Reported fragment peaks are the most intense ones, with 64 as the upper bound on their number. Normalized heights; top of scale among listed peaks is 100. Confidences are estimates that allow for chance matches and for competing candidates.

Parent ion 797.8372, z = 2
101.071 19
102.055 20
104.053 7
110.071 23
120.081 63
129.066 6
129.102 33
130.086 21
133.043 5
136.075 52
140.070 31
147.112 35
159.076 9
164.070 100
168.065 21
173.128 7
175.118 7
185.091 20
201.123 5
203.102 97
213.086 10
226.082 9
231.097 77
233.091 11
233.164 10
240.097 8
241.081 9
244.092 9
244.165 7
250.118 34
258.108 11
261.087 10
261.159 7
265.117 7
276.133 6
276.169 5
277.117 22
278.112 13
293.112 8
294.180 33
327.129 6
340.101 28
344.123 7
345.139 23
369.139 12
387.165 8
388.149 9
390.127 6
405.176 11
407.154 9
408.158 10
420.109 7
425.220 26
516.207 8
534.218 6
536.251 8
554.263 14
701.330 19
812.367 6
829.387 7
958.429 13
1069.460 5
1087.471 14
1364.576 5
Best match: TENYEEQFEMFK (99%)
Molecular formula: C71H99N15O25S | Matched intensity: 69% | Bond coverage: 10 of 11 | From protein: Complement component C9 (C9, Q62930) | Observed mass: 1593.660 Da
Explained peaks:
101.071 19 imm Q
102.055 20 imm E
104.053 7 imm M
110.071 23 unknown
120.081 63 imm F
129.066 6 unknown
129.102 33 y1-H2O
130.086 21 y1-NH3
133.043 5 unknown
136.075 52 imm Y
140.070 31 unknown
147.112 35 y1
159.076 9 unknown
164.070 100 unknown
168.065 21 unknown
173.128 7 unknown
175.118 7 unknown
185.091 20 unknown
201.123 5 unknown
203.102 97 a2
213.086 10 b2-H2O
226.082 9 internal EN-H2O
231.097 77 b2
233.091 11 unknown
233.164 10 unknown
240.097 8 internal EQ-H2O
241.081 9 unknown
244.092 9 internal EN
244.165 7 unknown
250.118 34 internal NY-CO
258.108 11 internal EQ
261.087 10 internal EM
261.159 7 unknown
265.117 7 internal YE-CO
276.133 6 internal QF
276.169 5 y2-H2O
277.117 22 internal FE
278.112 13 internal NY
293.112 8 internal YE
294.180 33 y2
327.129 6 b3-H2O
340.101 28 unknown
344.123 7 unknown
345.139 23 b3
369.139 12 unknown
387.165 8 internal EQF-H2O
388.149 9 unknown
390.127 6 unknown
405.176 11 internal EQF
407.154 9 internal ENY
408.158 10 internal FEM
420.109 7 unknown
425.220 26 y3
516.207 8 unknown
534.218 6 internal EEQF
536.251 8 y4-H2O
554.263 14 y4
701.330 19 y5
812.367 6 y6-NH3
829.387 7 y6
958.429 13 y7
1069.460 5 y8-H2O
1087.471 14 y8
1364.576 5 y10

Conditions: The biological material was derived from Rattus norvegicus. Sample conditions: method: nanoLC-MS/MS, data-dependent acquisition, label-free. The proteins underwent trypsin digestion.